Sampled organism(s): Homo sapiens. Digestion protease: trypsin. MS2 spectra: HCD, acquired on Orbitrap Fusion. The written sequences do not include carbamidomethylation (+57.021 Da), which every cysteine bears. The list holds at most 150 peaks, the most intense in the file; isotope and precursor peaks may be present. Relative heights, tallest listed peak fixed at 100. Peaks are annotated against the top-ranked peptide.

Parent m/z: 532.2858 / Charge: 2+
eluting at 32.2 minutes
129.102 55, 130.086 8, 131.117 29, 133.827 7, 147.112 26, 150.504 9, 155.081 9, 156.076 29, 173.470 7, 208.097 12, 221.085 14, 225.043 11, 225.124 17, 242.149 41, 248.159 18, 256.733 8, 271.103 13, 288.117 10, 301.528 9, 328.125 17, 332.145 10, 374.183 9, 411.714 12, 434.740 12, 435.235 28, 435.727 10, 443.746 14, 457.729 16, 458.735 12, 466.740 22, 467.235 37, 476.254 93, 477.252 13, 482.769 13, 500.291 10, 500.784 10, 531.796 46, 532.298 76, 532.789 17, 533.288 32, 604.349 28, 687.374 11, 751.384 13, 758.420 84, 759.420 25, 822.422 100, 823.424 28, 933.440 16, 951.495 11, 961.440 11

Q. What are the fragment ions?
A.
147.112,y1+ +K
248.159,y2+ +T
476.254,y4+ +PM
604.349,y5+ +K
751.384,y6+ +M[+15.9949]
822.422,y7+ +A
411.714,y7++
242.149,b2+ +IQ
129.102,y1-H2O+
130.086,y1-NH3+
758.420,y7-CH4SO+
466.740,y8-H2O++
467.235,y8-NH3++
225.124,b2-NH3+
759.420,y7-CH4SO+ M+1
823.424,y7+ M+1

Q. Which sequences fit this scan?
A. IQAM[+15.9949]KPMTK
Probability correct: 0.99